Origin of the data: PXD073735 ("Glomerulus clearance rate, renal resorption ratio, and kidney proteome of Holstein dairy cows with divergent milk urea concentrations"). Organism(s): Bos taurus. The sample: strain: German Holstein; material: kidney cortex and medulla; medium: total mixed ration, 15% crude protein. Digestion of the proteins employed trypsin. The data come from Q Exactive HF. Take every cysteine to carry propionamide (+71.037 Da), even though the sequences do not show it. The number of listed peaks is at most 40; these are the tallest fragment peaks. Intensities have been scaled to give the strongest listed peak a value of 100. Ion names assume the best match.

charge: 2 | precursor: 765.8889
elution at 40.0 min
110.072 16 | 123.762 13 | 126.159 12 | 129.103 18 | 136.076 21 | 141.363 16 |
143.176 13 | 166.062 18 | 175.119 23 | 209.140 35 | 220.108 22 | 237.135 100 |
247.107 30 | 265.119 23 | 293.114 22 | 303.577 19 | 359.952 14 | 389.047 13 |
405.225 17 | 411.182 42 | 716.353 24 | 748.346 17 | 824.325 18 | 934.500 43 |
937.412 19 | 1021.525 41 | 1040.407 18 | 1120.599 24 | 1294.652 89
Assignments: 175.119: y1, 934.500: y8, 1021.525: y9, 1120.599: y10, 1294.652: y11, 716.353: y12^2, 237.135: b2, 411.182: b3, 209.140: a2, 265.119: internal-YE-28, 293.114: internal-YE, 110.072: imm. H, 136.076: imm. Y
Shortlist:
* VHCVSPLLYESGR [almost certain]
Formula: C67H107N19O20S | Calculated monoisotopic mass: 1529.7660 Da | Mass error: -1.8 ppm | Cleavages seen: 6 of 12 | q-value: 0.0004